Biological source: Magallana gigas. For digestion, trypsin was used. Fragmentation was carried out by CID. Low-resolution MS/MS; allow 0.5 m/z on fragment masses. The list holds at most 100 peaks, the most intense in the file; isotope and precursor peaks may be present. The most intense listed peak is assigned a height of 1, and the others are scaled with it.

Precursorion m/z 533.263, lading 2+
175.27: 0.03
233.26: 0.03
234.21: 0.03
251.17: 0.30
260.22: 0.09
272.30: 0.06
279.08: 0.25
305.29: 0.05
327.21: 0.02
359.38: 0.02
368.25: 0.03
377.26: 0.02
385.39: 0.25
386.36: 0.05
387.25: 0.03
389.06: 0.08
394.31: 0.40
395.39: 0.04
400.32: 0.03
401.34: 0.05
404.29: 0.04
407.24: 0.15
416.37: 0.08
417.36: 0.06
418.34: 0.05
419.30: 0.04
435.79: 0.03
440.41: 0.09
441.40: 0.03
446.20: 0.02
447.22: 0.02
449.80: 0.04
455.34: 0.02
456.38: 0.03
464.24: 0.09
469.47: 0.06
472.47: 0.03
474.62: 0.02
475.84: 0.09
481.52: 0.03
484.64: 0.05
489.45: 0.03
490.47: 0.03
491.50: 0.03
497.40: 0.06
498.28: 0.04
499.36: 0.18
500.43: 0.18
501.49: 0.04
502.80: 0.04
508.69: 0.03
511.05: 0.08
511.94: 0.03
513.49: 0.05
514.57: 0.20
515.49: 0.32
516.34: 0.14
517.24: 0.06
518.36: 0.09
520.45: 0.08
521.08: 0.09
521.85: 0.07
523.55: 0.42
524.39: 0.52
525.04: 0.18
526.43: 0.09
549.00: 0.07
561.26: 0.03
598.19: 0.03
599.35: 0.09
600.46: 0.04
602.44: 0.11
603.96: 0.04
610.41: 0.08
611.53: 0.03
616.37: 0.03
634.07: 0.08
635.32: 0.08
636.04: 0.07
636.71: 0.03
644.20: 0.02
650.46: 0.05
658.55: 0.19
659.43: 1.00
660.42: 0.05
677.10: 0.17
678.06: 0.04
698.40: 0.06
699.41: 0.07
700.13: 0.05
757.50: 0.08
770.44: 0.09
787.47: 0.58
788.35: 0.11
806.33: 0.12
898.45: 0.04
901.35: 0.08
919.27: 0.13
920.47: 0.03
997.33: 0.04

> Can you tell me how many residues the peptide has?
Length: 10 residues.

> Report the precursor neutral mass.
M = (m/z − 1.00728) × 2 = 1064.511 Da.

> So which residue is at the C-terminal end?
Residue: lysine (K).

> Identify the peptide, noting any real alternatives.
DYQGGEGVLK (confidence 99%)

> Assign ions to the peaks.
260.22	y2 +LK
359.38	y3 +V
416.37	y4 +G
602.44	y6 +GE
659.43	y7 +G
787.47	y8 +Q
394.31	y8++
475.84	y9++ +Y
279.08	b2 +DY
407.24	b3 +Q
464.24	b4 +G
806.33	b8
770.44	y8-NH3
385.39	y8-H2O++
446.20	b4-H2O
901.35	b9-H2O
251.17	a2
524.39	p-H2O++
660.42	y7 isotope

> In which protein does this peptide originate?
Sodium/calcium exchanger 3 (CGI_10016450, K1RGC9), residues 519 to 528 (not unique: other genes encoding it, 2).